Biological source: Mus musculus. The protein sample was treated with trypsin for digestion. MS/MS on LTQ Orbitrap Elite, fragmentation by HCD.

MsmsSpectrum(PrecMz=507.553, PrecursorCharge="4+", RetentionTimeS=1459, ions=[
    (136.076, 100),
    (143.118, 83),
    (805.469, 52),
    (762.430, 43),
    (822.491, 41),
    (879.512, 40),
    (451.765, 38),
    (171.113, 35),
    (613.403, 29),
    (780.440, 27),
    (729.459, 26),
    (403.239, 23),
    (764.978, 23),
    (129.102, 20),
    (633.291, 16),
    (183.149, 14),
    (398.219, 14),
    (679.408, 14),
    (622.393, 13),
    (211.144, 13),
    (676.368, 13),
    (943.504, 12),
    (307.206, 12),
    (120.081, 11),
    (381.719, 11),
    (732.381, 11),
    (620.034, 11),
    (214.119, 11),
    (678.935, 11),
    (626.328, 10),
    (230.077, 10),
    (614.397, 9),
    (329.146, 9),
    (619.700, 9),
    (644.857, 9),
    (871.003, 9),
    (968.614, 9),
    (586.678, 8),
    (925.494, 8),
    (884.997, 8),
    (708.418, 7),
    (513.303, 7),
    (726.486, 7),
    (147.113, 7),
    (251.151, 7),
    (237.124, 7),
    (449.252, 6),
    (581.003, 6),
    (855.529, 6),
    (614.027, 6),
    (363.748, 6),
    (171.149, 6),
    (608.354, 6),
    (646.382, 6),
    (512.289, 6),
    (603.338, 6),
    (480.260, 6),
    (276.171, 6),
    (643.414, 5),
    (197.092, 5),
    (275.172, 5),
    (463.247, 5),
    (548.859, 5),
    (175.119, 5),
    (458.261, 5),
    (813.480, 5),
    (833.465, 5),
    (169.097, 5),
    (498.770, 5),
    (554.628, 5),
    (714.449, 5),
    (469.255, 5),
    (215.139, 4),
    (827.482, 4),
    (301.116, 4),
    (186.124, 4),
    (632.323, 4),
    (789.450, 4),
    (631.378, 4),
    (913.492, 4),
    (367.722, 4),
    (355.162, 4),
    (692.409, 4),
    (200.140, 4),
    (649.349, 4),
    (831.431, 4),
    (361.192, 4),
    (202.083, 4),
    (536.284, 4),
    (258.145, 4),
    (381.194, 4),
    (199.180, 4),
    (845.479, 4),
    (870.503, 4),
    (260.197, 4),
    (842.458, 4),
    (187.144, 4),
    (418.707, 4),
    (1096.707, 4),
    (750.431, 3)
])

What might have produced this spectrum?
AVVNDATIFKLELPLKQK, near certain, 99%

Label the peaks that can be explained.
immonium F at 120.08, y1-H2O at 129.10, a2 at 143.12, y1 at 147.11, b2 at 171.11, y2-NH3 at 258.15, y2 at 275.17, int(NDA) at 301.12, y5^2+ at 307.21, int(VND) at 329.15, y6^2+ at 363.75, y9^2+ at 548.86, y15^3+ at 586.68, y5 at 613.40, y16^3+ at 619.70, y16^3+ iso1 at 620.03, y10^2+ at 622.39, y11^2+ at 678.94, y6 at 726.49, y12^2+ at 729.46, y13^2+ at 764.98, y14-H2O^2+ at 813.48, y14^2+ at 822.49, y7 at 855.53, y15-H2O^2+ at 870.50, y15-NH3^2+ at 871.00, y15^2+ at 879.51, y8 at 968.61, y9 at 1096.71